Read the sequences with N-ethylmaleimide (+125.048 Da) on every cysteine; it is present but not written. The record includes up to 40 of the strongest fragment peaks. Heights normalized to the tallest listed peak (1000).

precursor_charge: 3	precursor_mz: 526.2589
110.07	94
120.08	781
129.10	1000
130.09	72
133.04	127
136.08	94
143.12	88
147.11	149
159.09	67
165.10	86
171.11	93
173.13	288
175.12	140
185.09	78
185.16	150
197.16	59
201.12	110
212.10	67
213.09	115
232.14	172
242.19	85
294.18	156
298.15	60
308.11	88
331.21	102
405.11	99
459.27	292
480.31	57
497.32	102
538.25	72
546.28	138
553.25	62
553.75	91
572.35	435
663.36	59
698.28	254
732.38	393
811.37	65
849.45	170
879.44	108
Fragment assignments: nothing assigned
Leading candidate: unassigned

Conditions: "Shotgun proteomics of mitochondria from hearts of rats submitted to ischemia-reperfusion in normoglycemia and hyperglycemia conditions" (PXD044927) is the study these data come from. The biological material was derived from Rattus norvegicus. Recorded for this sample: material: cardiac mitochondria; treatment: ex vivo ischemia-reperfusion; medium: hyperglycemic Krebs-Henseleit buffer. Enzyme used for proteolysis: trypsin. Instrument = Q Exactive HF.